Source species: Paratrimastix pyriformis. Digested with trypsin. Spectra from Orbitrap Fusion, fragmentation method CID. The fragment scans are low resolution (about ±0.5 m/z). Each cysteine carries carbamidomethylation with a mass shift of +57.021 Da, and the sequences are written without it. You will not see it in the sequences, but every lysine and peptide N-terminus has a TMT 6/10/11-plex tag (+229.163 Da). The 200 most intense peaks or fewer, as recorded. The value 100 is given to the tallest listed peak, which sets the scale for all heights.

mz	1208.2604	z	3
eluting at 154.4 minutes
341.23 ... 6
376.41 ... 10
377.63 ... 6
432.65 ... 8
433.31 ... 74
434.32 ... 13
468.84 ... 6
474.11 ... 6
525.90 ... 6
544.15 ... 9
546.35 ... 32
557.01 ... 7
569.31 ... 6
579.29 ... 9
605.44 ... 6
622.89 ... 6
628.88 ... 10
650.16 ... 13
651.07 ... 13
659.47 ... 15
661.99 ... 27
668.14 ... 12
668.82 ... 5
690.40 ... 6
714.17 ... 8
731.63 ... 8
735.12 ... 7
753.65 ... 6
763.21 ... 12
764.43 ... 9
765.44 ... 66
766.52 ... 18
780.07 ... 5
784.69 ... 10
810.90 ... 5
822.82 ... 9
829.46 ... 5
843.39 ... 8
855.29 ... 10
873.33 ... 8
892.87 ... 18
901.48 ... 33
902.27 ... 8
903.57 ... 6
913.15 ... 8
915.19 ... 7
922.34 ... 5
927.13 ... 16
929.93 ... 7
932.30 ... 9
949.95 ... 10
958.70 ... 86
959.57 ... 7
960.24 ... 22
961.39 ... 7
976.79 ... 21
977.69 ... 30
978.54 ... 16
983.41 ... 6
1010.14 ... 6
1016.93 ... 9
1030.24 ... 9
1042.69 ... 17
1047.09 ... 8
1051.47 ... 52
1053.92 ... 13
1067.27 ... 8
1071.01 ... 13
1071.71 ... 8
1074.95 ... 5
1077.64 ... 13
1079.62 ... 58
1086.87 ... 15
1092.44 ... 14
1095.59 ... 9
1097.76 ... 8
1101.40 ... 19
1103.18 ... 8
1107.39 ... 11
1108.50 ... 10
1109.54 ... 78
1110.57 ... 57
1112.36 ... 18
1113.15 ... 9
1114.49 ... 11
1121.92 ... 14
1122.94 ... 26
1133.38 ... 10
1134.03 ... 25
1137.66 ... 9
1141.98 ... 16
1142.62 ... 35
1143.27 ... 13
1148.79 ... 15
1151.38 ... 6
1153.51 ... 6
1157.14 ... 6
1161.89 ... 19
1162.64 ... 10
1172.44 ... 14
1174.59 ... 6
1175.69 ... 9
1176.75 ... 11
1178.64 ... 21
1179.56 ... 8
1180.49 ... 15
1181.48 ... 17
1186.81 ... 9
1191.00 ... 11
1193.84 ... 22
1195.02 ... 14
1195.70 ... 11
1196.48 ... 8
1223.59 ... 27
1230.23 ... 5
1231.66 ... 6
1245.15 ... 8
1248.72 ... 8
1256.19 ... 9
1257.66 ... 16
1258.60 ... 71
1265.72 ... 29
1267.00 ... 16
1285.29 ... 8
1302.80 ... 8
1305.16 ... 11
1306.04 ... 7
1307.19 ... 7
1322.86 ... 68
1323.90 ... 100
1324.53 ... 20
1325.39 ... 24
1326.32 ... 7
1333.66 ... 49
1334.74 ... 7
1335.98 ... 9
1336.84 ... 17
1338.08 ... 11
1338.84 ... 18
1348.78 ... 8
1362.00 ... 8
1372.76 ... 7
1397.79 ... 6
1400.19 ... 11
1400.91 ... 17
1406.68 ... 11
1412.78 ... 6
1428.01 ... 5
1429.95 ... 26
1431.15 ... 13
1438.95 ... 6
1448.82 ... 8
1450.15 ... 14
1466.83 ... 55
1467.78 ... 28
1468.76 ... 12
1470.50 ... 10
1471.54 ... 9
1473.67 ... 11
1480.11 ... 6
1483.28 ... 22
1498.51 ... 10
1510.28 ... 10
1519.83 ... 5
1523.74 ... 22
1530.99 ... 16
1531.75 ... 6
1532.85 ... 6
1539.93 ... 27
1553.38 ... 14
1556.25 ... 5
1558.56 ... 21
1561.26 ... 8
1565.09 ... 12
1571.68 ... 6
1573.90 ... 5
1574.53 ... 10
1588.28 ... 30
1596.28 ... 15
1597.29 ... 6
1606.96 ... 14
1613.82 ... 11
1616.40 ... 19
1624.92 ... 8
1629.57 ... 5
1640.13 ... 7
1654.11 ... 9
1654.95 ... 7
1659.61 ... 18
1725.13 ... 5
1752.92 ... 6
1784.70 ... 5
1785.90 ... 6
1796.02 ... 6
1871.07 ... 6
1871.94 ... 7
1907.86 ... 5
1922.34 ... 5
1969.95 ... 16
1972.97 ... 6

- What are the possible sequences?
  FTTADPSCPEMGPYSVMSIGSGYGGNALLGK, almost certain

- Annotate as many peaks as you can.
  376.41: y1, 433.31: y2, 434.32: y2 M+1, 546.35: y3, 579.29: b3, 659.47: y4, 661.99: y12 2+, 765.44: b5, 766.52: b5 M+1, 901.48: y7, 958.70: y8, 959.57: y8 M+1, 1109.54: b8, 1110.57: b8 M+1, 1178.64: y10, 1257.66: y23 2+, 1265.72: y11, 1322.86: y12, 1429.95: y26 2+, 1466.83: b11, 1467.78: b11 M+1, 1523.74: b12, 1752.92: y16, 1969.95: b16